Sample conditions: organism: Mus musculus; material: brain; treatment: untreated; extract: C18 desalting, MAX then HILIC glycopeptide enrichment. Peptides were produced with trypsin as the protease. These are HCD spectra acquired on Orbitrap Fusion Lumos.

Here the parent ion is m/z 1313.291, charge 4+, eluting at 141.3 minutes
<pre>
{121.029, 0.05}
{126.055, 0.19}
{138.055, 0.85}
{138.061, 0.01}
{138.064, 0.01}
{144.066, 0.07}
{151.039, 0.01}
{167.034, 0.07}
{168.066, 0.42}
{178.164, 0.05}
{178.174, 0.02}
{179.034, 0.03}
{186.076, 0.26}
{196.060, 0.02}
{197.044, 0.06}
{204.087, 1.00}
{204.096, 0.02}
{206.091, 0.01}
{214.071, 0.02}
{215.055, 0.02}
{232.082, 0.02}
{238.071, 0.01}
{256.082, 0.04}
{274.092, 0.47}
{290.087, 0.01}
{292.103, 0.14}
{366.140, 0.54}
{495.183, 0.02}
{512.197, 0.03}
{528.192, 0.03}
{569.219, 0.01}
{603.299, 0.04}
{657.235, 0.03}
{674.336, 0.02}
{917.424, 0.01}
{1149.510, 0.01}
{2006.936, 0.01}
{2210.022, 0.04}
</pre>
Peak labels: y5+ = 603.299 | y6+ +A = 674.336 | y8+ +NE = 917.424 | y10+ +TM = 1149.510 | oxonium HexNAc fragment = 138.055 | oxonium HexNAc fragment = 144.066 | oxonium HexNAc-2H2O = 168.066 | oxonium HexNAc-H2O = 186.076 | oxonium HexNAc = 204.087 | oxonium NeuAc-H2O = 274.092 | oxonium NeuAc = 292.103 | oxonium HexHexNAc = 366.140 | oxonium HexHexNAcFuc = 512.197 | oxonium Hex2HexNAc = 528.192 | oxonium HexHexNAcNeuAc = 657.235 | Y0+ = 2006.936 | Y1+ = 2210.022
Sequence: AVISMLNETMNEAPEETK with an N-glycan of about 3243 Da, composition not settled
ID confidence: very likely, 90%
Neutral mass: 5249.135 Da